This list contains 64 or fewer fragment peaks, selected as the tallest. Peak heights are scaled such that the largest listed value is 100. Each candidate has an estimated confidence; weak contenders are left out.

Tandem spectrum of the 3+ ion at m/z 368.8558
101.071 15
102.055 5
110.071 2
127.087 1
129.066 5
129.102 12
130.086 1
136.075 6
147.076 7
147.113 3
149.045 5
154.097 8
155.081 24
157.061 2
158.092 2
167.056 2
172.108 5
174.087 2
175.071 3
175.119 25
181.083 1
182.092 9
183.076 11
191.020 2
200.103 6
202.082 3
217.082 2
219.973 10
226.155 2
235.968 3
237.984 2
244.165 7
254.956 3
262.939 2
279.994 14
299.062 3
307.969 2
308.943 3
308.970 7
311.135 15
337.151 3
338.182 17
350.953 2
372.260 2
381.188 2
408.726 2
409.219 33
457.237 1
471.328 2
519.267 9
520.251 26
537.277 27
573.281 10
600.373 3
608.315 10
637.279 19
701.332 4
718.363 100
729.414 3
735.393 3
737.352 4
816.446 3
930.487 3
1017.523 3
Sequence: SSNSEEVKPK
Probability: 0.90
Modified residues: none | Formula: C45H77N13O19 | Explained intensity: 12% | Cleavages seen: 9 of 9 | Measured neutral mass: 1103.546 Da | Order taken from the database: none
Identified fragments: 147.113 = y1+; 244.165 = y2+; 372.260 = y3+; 471.328 = y4+; 600.373 = y5+; 729.414 = y6+; 816.446 = y7+; 408.726 = y7++; 930.487 = y8+; 1017.523 = y9+; 175.071 = b2+; 129.102 = y1-H2O+; 130.086 = y1-NH3+; 226.155 = y2-H2O+; 457.237 = y8-NH3++; 157.061 = b2-H2O+; 147.076 = a2+; 102.055 = imm(E)

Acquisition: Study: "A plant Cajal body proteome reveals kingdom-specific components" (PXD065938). The sample under study is from Nicotiana benthamiana. The sample: material: leaf nuclear fractions and isolated Cajal bodies; extract: fluorescence-activated sorted nuclei and particles, crosslink reversed; method: label-free, Orbitrap Exploris 480, top20 HCD; pooled peak list. The protein sample was treated with trypsin for digestion. Note that fragments of known charge are reported as if singly charged.